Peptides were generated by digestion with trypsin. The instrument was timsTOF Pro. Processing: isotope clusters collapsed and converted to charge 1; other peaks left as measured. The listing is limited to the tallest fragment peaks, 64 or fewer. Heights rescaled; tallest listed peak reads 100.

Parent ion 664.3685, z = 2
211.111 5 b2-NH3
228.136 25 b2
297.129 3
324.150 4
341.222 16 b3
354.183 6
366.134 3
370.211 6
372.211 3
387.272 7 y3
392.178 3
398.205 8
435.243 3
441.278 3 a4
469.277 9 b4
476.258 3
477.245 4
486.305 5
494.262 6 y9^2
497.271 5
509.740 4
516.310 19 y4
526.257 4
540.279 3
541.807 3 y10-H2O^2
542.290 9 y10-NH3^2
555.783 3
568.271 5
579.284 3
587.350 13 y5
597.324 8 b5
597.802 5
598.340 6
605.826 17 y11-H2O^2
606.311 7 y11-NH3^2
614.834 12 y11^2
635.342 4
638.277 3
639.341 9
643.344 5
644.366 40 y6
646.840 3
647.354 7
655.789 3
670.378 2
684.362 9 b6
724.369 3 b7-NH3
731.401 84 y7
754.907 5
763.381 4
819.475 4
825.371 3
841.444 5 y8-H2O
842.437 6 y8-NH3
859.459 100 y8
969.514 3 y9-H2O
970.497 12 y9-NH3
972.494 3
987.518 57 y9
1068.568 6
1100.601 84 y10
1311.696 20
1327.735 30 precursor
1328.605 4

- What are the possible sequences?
  VQLQQSGAELVR
Estimated confidence: 0.99
Alternative assignments: none